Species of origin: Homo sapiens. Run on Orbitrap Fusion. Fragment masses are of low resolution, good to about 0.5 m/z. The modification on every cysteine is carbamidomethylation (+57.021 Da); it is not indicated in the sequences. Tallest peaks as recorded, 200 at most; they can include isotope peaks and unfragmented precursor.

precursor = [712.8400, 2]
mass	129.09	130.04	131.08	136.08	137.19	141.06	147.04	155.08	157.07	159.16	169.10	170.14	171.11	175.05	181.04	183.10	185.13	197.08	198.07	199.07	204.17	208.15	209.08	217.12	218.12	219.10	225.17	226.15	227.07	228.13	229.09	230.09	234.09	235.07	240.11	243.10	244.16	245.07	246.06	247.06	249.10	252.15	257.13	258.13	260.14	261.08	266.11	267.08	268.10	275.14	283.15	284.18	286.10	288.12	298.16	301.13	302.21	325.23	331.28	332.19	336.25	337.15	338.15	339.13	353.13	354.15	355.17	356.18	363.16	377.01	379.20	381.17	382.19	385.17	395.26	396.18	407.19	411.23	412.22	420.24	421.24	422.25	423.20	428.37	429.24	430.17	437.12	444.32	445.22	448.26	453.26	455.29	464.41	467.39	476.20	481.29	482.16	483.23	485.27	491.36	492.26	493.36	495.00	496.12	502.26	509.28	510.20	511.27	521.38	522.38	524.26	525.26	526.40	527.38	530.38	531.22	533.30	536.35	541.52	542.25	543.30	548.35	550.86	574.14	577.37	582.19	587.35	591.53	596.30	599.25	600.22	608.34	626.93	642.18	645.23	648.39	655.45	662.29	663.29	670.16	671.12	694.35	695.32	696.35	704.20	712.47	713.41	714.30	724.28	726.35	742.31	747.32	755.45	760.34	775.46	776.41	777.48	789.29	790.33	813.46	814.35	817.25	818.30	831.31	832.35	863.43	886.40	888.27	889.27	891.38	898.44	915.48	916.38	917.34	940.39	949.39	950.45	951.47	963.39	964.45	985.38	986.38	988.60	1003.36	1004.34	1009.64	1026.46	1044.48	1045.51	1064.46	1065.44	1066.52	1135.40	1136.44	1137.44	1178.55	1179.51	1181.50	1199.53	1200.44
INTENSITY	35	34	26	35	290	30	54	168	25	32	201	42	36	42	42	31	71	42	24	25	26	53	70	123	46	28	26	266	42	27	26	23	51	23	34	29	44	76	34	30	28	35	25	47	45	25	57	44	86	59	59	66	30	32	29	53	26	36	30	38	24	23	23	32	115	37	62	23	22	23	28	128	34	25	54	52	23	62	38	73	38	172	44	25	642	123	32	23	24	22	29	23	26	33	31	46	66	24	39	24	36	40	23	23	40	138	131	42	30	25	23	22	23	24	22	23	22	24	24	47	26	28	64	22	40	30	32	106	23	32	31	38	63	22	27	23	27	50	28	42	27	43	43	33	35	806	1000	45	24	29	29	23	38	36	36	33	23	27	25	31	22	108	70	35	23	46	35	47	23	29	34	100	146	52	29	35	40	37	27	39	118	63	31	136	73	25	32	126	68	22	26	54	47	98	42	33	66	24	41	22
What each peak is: 137.19 -> y1-H2O | 226.15 -> y2 | 422.25 -> y4 | 155.08 -> y1 | 916.38 -> b8 | 509.28 -> y5 | 1003.36 -> b9 | 510.20 -> b5 | 381.17 -> b4 | 1044.48 -> y9 | 985.38 -> b9-H2O | 353.13 -> a4 | 817.25 -> b7 | 591.53 -> y10++ or b11-H2O++ | 915.48 -> y8 | 1004.34 -> b9 isotope | 209.08 -> y2-NH3 | 818.30 -> b7 isotope | 1045.51 -> y9 isotope | 482.16 -> a5 | 550.86 -> b10++ | 986.38 -> b9-H2O isotope | 208.15 -> y2-H2O | 917.34 -> b8 isotope | 423.20 -> y4 isotope | 511.27 -> b5 isotope | 670.16 -> b6 | 1199.53 -> b11 | 608.34 -> y6 | 755.45 -> y7 | 325.23 -> y3 | 382.19 -> b4 isotope | 1026.46 -> y9-H2O | 1200.44 -> b11 isotope | 363.16 -> b4-H2O
Call: GDAHECFVSPVAK[Label:13C(6)15N(2)]
ID confidence: 99%
Calculated mass: 1423.6645 Da | Protein match: Monofunctional C1-tetrahydrofolate synthase, mitochondrial (MTHFD1L, Q6UB35) | Location: 193-205 | Order not shown by the fragments: G1-H4